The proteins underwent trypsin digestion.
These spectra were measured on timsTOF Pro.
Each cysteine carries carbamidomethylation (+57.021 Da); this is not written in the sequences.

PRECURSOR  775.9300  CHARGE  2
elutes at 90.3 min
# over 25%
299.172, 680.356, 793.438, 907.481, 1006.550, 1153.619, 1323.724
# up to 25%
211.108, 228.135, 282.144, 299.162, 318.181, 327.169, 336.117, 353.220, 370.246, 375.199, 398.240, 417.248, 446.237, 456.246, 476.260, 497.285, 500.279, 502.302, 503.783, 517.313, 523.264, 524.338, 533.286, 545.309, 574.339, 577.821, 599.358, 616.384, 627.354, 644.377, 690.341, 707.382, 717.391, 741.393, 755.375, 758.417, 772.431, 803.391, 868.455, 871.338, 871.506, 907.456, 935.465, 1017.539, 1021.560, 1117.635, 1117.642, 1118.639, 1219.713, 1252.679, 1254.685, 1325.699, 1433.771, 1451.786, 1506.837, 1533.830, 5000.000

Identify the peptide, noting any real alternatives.
1. VQAVFVNIFGGIMR 99%

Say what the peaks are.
[(476.26, "y4"), (533.29, "y5"), (680.36, "y6"), (793.44, "y7"), (907.48, "y8"), (1006.55, "y9"), (503.78, "y9++"), (1153.62, "y10"), (1252.68, "y11"), (1323.72, "y12"), (1451.79, "y13"), (228.14, "b2"), (299.17, "b3"), (398.24, "b4"), (545.31, "b5"), (644.38, "b6"), (758.42, "b7"), (871.51, "b8"), (211.11, "b2-NH3"), (282.14, "b3-NH3"), (627.35, "b6-NH3"), (741.39, "b7-NH3"), (370.25, "a4"), (517.31, "a5"), (616.38, "a6"), (318.18, "internal AVF"), (417.25, "internal AVFV"), (446.24, "internal QAVF")]
Probable co-eluting peptide: DGYVPLSLIASFNR, charge 2, m/z 776.41; its peaks: b3 336.12, y4 523.26, y6 707.38, y10 1117.64